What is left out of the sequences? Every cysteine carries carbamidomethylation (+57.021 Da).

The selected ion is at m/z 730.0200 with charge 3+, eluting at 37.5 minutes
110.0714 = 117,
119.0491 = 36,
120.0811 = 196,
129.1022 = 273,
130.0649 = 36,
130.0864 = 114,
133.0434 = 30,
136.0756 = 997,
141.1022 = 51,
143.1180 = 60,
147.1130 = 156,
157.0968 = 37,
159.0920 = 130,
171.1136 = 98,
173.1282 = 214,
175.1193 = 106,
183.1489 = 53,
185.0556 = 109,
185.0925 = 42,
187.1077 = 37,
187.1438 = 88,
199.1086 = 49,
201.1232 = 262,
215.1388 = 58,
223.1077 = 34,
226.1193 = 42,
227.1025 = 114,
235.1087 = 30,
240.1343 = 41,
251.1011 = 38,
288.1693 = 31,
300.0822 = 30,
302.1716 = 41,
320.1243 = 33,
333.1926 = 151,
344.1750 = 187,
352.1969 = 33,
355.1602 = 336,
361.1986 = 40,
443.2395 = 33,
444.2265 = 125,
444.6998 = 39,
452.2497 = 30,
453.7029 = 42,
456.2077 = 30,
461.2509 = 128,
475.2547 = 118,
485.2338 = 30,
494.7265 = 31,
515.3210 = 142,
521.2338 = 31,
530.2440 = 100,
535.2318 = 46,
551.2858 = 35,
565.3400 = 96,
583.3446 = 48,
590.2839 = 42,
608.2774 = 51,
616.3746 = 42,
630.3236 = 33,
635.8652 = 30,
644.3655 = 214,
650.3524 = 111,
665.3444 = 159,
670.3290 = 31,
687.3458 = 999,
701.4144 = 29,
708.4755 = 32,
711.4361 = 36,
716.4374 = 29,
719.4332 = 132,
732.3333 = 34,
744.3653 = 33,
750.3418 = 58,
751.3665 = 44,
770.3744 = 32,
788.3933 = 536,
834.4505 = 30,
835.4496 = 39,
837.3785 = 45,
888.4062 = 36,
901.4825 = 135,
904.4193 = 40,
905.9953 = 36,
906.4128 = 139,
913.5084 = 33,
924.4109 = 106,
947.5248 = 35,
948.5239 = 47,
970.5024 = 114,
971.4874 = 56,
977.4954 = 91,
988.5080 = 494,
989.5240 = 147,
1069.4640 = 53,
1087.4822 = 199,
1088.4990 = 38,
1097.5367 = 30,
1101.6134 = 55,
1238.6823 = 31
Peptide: SN(+0.98)NKYAASSYLSLTPEQWK (prob. 45%) or SNN(+0.98)KYAASSYLSLTPEQWK (prob. 45%)
The fragments leave the site open.
Neutral mass: 2187.038 Da
Ion assignments for the first candidate:
m/z 147.11: y1
m/z 333.19: y2
m/z 461.25: y3
m/z 590.28: y4
m/z 687.35: y5
m/z 344.18: y5++
m/z 788.39: y6
m/z 901.48: y7
m/z 988.51: y8
m/z 1101.61: y9
m/z 223.11: b4++
m/z 608.28: b5
m/z 750.34: b7
m/z 837.38: b8
m/z 924.41: b9
m/z 1087.48: b10
m/z 751.37: b14++
m/z 129.10: y1-H2O
m/z 130.09: y1-NH3
m/z 443.24: y3-H2O
m/z 444.23: y3-NH3
m/z 670.33: y5-NH3
m/z 770.37: y6-H2O
m/z 970.50: y8-H2O
m/z 971.49: y8-NH3
m/z 185.06: b2-H2O
m/z 300.08: b3-NH3
m/z 732.33: b7-H2O
m/z 906.41: b9-H2O
m/z 453.70: b9-H2O++
m/z 1069.46: b10-H2O
m/z 535.23: b10-H2O++
m/z 171.11: int(TP-CO)
m/z 173.13: int(LS-CO)
m/z 187.14: int(LT-CO)
m/z 199.11: int(TP)
m/z 201.12: int(LS)
m/z 215.14: int(LT)
m/z 227.10: int(PE)
m/z 235.11: int(YA)
m/z 251.10: int(SY)
m/z 302.17: int(SLT)
m/z 355.16: int(PEQ)
m/z 456.21: int(TPEQ)
m/z 521.23: int(N(+0.98)NKY)
m/z 136.08: Imm-Y
m/z 159.09: Imm-W

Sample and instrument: Taxon: Homo sapiens. Fragmentation: HCD.